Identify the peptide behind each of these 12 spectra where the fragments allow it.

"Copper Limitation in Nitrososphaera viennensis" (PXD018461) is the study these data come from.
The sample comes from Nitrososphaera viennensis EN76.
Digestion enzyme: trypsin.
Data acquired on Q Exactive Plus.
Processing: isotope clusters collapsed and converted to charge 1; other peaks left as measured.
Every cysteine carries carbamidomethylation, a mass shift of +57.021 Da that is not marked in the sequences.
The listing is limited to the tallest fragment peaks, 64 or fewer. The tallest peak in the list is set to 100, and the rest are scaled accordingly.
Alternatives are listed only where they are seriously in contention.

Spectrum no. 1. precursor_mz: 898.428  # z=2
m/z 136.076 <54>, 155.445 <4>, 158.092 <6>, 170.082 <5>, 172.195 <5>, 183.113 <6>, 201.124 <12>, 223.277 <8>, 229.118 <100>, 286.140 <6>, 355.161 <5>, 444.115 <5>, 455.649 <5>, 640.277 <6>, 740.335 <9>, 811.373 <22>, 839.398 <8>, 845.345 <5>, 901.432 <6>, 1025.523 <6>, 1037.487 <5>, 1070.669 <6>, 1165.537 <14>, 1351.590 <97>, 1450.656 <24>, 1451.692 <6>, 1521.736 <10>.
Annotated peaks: {"229.118": "y2-H2O", "1351.590": "b12", "136.076": "imm Y", "1450.656": "b13", "811.373": "b7", "1165.537": "b10", "740.335": "b6", "286.140": "int. GEV", "355.161": "int. PEQ"}
Candidate peptides:
1. YGYEARAPEQGEVVEV (high, 90%)
Formula: C79H118N20O28
Calculated mass: 1794.8424 Da

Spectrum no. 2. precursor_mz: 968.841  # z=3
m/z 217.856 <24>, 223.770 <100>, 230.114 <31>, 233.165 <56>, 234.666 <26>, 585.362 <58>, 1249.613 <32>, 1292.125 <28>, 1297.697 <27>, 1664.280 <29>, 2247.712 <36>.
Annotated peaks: {"585.362": "y5", "230.114": "b2", "1297.697": "y11"}
Candidate peptides:
1. TQTGSIFIEDPSLAFDYAHILPLVEK (low, 60%)
2. something else (low, 40%)

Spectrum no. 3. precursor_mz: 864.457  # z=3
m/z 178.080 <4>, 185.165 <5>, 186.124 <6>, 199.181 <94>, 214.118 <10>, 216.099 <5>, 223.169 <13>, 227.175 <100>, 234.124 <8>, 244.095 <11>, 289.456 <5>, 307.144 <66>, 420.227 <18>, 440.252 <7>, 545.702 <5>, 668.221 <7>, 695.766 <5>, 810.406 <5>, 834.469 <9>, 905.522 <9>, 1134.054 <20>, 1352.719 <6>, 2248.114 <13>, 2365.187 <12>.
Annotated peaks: {"227.175": "b2", "199.181": "a2", "307.144": "y2", "420.227": "y3", "2248.114": "y19-H2O", "2365.187": "y20", "244.095": "int. NE", "214.118": "int. VN", "834.469": "y7", "186.124": "int. GK", "1352.719": "y12", "216.099": "int. NE-CO"}
Candidate peptides:
1. ILVNEQDLWQDGKFATSLLICK (high, 90%)
Formula: C117H187N29O35S
Calculated mass: 2590.3465 Da

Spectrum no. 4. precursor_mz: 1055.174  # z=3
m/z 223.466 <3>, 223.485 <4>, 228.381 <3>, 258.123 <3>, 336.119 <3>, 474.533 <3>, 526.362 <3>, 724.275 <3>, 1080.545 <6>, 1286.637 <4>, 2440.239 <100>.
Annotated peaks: {"2440.239": "y23", "258.123": "int. AW", "724.275": "b6", "336.119": "b3"}
Candidate peptides:
1. YGDAWMPIAGFGPLDQIEQAMNGLREGAR (low, 60%)
2. something else (low, 40%)

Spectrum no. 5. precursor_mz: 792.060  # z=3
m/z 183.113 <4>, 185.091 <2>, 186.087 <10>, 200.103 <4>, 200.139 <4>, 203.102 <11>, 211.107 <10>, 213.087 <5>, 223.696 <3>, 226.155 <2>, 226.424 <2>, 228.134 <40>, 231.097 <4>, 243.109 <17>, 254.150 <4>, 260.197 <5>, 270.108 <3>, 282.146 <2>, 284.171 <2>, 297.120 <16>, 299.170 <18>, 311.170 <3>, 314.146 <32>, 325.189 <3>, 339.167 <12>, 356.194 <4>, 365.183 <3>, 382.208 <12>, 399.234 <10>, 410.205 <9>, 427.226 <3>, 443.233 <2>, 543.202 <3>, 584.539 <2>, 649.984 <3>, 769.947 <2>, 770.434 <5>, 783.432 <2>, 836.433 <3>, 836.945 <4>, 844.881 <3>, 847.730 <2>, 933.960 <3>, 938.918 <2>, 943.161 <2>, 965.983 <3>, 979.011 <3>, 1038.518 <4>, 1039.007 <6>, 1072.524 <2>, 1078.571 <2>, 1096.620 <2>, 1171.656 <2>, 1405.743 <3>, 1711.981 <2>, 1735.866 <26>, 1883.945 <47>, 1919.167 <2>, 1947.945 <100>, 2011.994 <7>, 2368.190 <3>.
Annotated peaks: {"1947.945": "y19", "1883.945": "y19-CH4SO", "228.134": "b2", "314.146": "int. NAGA", "1735.866": "y17", "299.170": "b3", "243.109": "int. NAG", "339.167": "b4-NH3", "186.087": "int. NA", "211.107": "b2-NH3", "399.234": "a5", "410.205": "b5-NH3", "2011.994": "y21-CH4SO", "213.087": "int. PD", "260.197": "y2", "1038.518": "y21 2+", "200.139": "a2", "200.103": "int. AGA", "356.194": "b4", "543.202": "int. PDGSAD", "427.226": "b5", "1405.743": "y13", "270.108": "int. PDG", "185.091": "int. PD-CO", "1171.656": "y11", "282.146": "b3-NH3"}
Candidate peptides:
1. LNAGAPDGSADSM(+15.99)AALRSGLNELK (high, 90%)
Formula: C97H164N30O37S
Calculated mass: 2373.1594 Da

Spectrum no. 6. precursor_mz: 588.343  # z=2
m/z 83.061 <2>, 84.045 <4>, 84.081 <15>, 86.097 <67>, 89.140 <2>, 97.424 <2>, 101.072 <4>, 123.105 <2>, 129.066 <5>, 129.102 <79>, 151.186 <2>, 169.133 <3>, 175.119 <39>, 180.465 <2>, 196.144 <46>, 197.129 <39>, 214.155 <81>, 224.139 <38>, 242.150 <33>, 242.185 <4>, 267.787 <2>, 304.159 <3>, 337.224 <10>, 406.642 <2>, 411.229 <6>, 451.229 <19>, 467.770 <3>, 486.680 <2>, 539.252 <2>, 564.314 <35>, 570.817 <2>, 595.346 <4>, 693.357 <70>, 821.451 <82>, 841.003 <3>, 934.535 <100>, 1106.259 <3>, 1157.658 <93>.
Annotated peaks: {"934.535": "y7", "821.451": "y6", "214.155": "a2", "693.357": "y5", "86.097": "imm L/I", "175.119": "y1", "224.139": "b2-H2O", "564.314": "y4", "242.150": "b2", "451.229": "y3", "84.081": "imm K-NH3", "337.224": "b3-H2O", "411.229": "y6 2+", "101.072": "a1", "595.346": "b5-NH3", "242.185": "int. IK", "84.045": "imm E-H2O", "467.770": "y7 2+", "304.159": "y2"}
Candidate peptides:
1. QIIKEIFER (very high, 99%)
Formula: C54H90N14O15
Calculated mass: 1174.6710 Da

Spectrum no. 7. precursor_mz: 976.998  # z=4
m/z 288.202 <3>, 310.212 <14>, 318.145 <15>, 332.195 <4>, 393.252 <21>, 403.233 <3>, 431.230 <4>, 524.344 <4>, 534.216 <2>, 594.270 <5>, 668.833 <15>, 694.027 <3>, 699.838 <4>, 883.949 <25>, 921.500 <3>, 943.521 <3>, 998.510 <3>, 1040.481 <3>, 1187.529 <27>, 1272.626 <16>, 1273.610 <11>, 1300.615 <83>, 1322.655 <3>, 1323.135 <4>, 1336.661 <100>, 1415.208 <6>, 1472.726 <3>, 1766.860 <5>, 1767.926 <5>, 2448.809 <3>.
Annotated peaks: {"1336.661": "y12", "1300.615": "b10", "1187.529": "b9", "883.949": "y16 2+", "1272.626": "a10", "668.833": "y12 2+", "318.145": "int. PGY", "310.212": "int. PIV", "594.270": "b9 2+", "431.230": "int. PGYL", "524.344": "int. PIVTL", "288.202": "y2"}
Candidate peptides:
1. FIRFCDSFNIPIVTLVDTPGYLPGTDQEHNGIIR (low, 60%)
2. something else (low, 40%)

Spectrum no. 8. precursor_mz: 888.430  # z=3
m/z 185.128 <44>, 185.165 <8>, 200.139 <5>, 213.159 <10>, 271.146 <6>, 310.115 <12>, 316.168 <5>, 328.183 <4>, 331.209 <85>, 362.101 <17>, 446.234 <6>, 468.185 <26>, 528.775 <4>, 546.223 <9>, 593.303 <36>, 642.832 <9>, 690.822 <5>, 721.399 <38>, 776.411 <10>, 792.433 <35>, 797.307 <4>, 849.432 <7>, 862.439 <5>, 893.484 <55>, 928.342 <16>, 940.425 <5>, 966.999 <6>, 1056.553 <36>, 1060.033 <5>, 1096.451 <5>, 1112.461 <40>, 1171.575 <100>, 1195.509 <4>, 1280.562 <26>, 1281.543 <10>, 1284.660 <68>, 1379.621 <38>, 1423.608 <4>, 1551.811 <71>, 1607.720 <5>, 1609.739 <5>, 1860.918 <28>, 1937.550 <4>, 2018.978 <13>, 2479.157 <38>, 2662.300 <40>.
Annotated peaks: {"1171.575": "y10", "331.209": "y3", "1551.811": "y14", "1284.660": "y11", "893.484": "y8", "185.128": "b2", "1112.461": "b11", "2479.157": "y23", "1379.621": "b14", "721.399": "y6", "1056.553": "y9", "593.303": "y5", "792.433": "y7", "1860.918": "y17", "1280.562": "b13", "362.101": "int. MDD", "2018.978": "y19", "310.115": "int. HGD", "776.411": "y14 2+", "213.159": "int. VI", "642.832": "y11 2+", "546.223": "b5", "185.165": "int. VI-CO", "446.234": "y4", "200.139": "int. AK", "1607.720": "b16", "316.168": "b3", "862.439": "y16 2+", "940.425": "b9", "528.775": "y9 2+"}
Candidate peptides:
1. AIMDDVSAHGDPAVIDYTAKFDGVR (very high, 99%)
Formula: C116H179N31O39S
Calculated mass: 2662.2697 Da

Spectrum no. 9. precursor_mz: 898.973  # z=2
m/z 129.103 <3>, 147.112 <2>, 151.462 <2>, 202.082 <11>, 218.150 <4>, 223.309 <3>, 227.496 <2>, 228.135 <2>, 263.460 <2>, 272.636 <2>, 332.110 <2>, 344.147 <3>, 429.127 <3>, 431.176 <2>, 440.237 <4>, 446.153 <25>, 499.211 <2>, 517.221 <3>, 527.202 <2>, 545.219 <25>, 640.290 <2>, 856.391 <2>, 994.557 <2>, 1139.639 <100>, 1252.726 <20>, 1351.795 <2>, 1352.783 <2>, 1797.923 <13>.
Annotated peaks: {"1139.639": "y10", "446.153": "b4", "545.219": "b5", "1252.726": "y11", "202.082": "b2", "218.150": "y2", "344.147": "int. DEV", "129.103": "y1-H2O", "429.127": "b4-NH3", "517.221": "a5", "147.112": "y1", "431.176": "int. SDEV", "1351.795": "y12", "332.110": "int. SDE", "640.290": "b6-H2O"}
Candidate peptides:
1. NSDEVIPVERPETIAK (high, 90%)
Formula: C77H129N21O28
Calculated mass: 1795.9316 Da

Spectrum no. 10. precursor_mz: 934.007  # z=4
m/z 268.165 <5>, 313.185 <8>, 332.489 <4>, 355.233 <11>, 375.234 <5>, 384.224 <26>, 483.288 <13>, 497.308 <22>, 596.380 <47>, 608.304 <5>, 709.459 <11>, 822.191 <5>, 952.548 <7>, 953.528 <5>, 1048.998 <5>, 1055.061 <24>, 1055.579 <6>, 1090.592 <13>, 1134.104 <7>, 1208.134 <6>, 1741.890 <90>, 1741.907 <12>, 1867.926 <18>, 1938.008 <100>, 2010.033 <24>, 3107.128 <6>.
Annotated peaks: {"1938.008": "y17", "1741.890": "y15", "596.380": "b6", "384.224": "b4", "497.308": "b5", "355.233": "int. AAIV", "709.459": "b7", "313.185": "b3", "952.548": "b10", "268.165": "int. VAP"}
Candidate peptides:
1. IQAAIVIGADPATVFSAVAPVPEGMDKYLFSGITRK (low, 60%)
2. something else (low, 40%)

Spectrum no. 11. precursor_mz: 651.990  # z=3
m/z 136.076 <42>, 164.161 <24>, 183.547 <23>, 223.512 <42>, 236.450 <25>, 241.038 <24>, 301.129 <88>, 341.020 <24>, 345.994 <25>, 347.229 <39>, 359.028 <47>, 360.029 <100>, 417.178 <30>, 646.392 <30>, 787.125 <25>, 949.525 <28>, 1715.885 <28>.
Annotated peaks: {"301.129": "b2", "136.076": "imm Y", "347.229": "y3", "417.178": "int. PGFD", "646.392": "y5"}
Candidate peptides:
1. YHPGFDPTMVYWLLSK (low, 60%)
2. something else (low, 40%)

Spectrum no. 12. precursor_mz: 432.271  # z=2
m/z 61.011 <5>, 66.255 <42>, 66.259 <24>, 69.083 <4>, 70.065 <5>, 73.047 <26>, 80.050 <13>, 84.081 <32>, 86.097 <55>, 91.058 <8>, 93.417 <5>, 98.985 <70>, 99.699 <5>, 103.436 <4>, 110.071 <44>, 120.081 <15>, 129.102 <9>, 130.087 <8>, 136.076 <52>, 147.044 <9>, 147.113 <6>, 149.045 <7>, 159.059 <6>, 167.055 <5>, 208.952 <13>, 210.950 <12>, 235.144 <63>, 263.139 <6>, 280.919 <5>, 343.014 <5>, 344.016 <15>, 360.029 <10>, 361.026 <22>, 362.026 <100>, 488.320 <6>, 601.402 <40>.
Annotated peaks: {"235.144": "a2", "86.097": "imm L/I", "136.076": "imm Y", "601.402": "y5", "488.320": "y4", "263.139": "b2"}
Candidate peptides:
1. YVISLIR (moderate, 75%)
2. something else (very low, 25%)